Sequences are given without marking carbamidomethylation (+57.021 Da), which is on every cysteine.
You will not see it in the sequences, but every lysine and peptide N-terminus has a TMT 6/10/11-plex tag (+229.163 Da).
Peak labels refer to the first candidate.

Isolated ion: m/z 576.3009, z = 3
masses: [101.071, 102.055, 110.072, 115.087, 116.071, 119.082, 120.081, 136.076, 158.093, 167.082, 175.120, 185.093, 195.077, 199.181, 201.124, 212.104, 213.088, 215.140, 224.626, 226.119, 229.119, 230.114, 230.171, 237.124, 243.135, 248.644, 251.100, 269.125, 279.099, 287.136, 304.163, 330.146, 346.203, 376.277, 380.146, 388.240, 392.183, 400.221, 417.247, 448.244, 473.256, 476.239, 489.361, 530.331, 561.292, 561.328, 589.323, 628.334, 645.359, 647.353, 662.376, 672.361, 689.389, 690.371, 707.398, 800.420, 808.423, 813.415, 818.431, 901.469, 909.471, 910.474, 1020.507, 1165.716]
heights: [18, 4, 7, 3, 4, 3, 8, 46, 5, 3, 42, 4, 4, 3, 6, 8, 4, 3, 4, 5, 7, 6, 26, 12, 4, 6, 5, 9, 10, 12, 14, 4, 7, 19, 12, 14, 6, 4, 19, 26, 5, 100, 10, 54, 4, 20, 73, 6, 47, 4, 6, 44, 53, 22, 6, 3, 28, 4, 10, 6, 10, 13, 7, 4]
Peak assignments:
mz,ion
175.120,y_1 +R
304.163,y_2 +E
417.247,y_3 +I
530.331,y_4 +L
645.359,y_5 +D
808.423,y_6 +Y
909.471,y_7 +T
476.239,b_2 +DM
589.323,b_3 +L
690.371,b_4 +T
818.431,b_5 +Q
158.093,y_1-NH3
287.136,y_2-NH3
400.221,y_3-NH3
628.334,y_5-NH3
1020.507,y_8-NH3
672.361,b_4-H2O
800.420,b_5-H2O
901.469,b_6-H2O
448.244,a_2
561.328,a_3
662.376,a_4
201.124,internal-DL-CO
212.104,internal-TQ-H2O
215.140,internal-LT
229.119,internal-DL
230.114,internal-TQ
243.135,internal-IE
279.099,internal-YD
380.146,internal-TYD
392.183,internal-YDL
101.071,imm(Q)
102.055,imm(E)
136.076,imm(Y)
230.171,whole tag
Best candidate: DMLTQTYDLIER
Confidence in the match: 0.99
Alternative assignments: none
Mods: only the fixed ones | Elemental formula: C72[13C]4H124N17[15N]O25S | Precursor error: -0.1 ppm | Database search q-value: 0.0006 | Protein: General transcription factor 3C polypeptide 1 (GTF3C1, Q12789) | Protein positions: 367-378 | Order not shown by the fragments: D1-M2

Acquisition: Source organism: Homo sapiens. Cleavage enzyme: trypsin. What were the spectra measured on? Q Exactive HF-X. Multiply charged fragments may be listed at their singly charged m/z, since the data were charge-deconvoluted.